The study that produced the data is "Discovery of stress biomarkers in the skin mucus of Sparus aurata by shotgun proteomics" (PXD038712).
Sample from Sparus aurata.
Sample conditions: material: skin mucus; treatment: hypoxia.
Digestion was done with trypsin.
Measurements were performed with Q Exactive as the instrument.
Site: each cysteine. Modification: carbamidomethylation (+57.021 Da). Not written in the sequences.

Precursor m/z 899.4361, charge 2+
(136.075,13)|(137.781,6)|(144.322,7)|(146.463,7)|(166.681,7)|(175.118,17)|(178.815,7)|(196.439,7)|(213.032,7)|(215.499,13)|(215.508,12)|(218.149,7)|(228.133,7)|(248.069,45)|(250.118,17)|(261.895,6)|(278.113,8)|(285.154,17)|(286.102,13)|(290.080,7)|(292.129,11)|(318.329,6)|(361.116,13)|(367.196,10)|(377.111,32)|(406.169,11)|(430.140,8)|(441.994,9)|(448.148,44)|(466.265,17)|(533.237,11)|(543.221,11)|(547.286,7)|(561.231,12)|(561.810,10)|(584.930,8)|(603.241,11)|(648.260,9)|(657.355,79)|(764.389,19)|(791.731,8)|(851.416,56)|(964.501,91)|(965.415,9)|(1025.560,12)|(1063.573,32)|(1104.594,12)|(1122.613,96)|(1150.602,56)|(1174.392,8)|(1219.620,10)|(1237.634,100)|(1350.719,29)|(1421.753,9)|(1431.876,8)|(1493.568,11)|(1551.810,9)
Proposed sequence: SCEALSSVLSSQSSSLR (50%) or SCEALSSVISSQSSSLR (50%)
I/L variants: identical fragment masses.
Fragment annotation, assuming the first:
(136.075,13) (?)|(137.781,6) (?)|(144.322,7) (?)|(146.463,7) (?)|(166.681,7) (?)|(175.118,17) (y1)|(178.815,7) (?)|(196.439,7) (?)|(213.032,7) (?)|(215.499,13) (?)|(215.508,12) (?)|(218.149,7) (?)|(228.133,7) (?)|(248.069,45) (b2)|(250.118,17) (?)|(261.895,6) (?)|(278.113,8) (?)|(285.154,17) (?)|(286.102,13) (?)|(290.080,7) (internal CE)|(292.129,11) (?)|(318.329,6) (?)|(361.116,13) (internal CEA)|(367.196,10) (?)|(377.111,32) (b3)|(406.169,11) (?)|(430.140,8) (b4-H2O)|(441.994,9) (?)|(448.148,44) (b4)|(466.265,17) (?)|(533.237,11) (a5)|(543.221,11) (b5-H2O)|(547.286,7) (?)|(561.231,12) (b5)|(561.810,10) (?)|(584.930,8) (?)|(603.241,11) (?)|(648.260,9) (b6)|(657.355,79) (?)|(764.389,19) (y7)|(791.731,8) (?)|(851.416,56) (y8)|(964.501,91) (y9)|(965.415,9) (?)|(1025.560,12) (?)|(1063.573,32) (y10)|(1104.594,12) (?)|(1122.613,96) (?)|(1150.602,56) (y11)|(1174.392,8) (?)|(1219.620,10) (y12-H2O)|(1237.634,100) (y12)|(1350.719,29) (y13)|(1421.753,9) (y14)|(1431.876,8) (?)|(1493.568,11) (?)|(1551.810,9) (?)
Another precursor seems to contribute: VGINYQPPTAVPGGDLAK, 2+, precursor 898.98. Ions: y2 218.149, b5 547.286, y7 657.355, y11 1025.560, y12 1122.613